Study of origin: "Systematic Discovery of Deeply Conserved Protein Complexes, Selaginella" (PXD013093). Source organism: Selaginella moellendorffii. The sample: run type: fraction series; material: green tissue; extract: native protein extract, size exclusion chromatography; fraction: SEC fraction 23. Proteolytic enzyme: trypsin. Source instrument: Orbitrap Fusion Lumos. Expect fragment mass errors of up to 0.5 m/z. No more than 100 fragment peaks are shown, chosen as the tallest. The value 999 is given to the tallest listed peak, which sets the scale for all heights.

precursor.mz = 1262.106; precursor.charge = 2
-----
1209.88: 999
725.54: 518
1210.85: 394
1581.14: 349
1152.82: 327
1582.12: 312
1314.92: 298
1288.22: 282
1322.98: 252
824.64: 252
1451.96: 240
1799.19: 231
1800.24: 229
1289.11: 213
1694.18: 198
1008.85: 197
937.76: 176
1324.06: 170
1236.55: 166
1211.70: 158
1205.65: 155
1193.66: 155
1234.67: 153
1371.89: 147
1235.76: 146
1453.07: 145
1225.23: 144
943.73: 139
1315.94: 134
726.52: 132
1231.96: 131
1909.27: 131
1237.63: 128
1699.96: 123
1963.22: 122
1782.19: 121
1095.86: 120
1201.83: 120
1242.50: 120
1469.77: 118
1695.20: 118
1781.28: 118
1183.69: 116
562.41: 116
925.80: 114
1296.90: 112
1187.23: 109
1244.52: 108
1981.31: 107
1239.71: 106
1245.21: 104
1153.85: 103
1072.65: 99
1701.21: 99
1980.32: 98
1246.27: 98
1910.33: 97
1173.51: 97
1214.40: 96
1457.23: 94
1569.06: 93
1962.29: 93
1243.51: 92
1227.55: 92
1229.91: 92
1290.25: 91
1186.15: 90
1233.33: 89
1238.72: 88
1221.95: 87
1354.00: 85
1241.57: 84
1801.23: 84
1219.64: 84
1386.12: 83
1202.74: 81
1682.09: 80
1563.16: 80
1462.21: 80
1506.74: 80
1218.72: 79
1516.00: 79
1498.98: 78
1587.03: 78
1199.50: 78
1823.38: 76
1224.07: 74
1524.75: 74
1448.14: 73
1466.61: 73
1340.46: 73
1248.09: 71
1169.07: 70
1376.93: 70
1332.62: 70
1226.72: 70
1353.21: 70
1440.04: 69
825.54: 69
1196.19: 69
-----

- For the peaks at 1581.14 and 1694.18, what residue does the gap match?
  The observed gap, 113.04, agrees with the residue mass of leucine or isoleucine (L/I), 113.08.

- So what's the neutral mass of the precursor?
  It comes to 2522.197 Da, via (m/z − 1.00728) × 2.

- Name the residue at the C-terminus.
  It is lysine (K).

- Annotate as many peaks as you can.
  562.41 [y6+] | 725.54 [y7+ +Y] | 824.64 [y8+ +V] | 937.76 [y9+ +L] | 1008.85 [y10+ +A] | 1095.86 [y11+ +S] | 1152.82 [y12+ +G] | 1209.88 [y13+ +G] | 1322.98 [y14+ +L] | 1451.96 [y15+ +E] | 1581.14 [y16+ +E] | 1694.18 [y17+ +I] | 1909.27 [y19+ +SQ] | 1980.32 [y20+ +A] | 943.73 [b9+] | 1072.65 [b10+ +E] | 1201.83 [b11+ +E] | 1314.92 [b12+ +L] | 1371.89 [b13+ +G] | 1516.00 [b15+ +GS] | 1587.03 [b16+ +A] | 1699.96 [b17+ +L] | 1799.19 [b18+ +V] | 1963.22 [y20-NH3+] | 1183.69 [b11-H2O+] | 1296.90 [b12-H2O+] | 1498.98 [b15-NH3+] | 1569.06 [b16-H2O+] | 1682.09 [b17-H2O+] | 1962.29 [b19+ or y20-H2O+] | 726.52 [y7+ 13C] | 825.54 [y8+ 13C] | 1153.85 [y12+ 13C] | 1202.74 [b11+ 13C] | 1210.85 [y13+ 13C] | 1315.94 [b12+ 13C] | 1324.06 [y14+ 13C] | 1453.07 [y15+ 13C] | 1582.12 [y16+ 13C] | 1695.20 [y17+ 13C] | 1800.24 [b18+ 13C] | 1910.33 [y19+ 13C] | 1981.31 [y20+ 13C]

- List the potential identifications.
  EAEDVASQIEELGGSALVYGGDVSK
How sure: secure, 99%

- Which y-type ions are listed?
  y6, y7, y8, y9, y10, y11, y12, y13, y14, y15, y16, y17, y19 and y20.

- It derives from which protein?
  3-oxoacyl-[acyl-carrier-protein] reductase (SELMODRAFT_271709, D8SMD0), residues 107 to 131; it is shared, with other genes numbering 1.

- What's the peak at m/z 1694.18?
  What appears at m/z 1694.18 is y17+, namely the last 17 residues (IEELGGSALVYGGDVSK), charge 1+.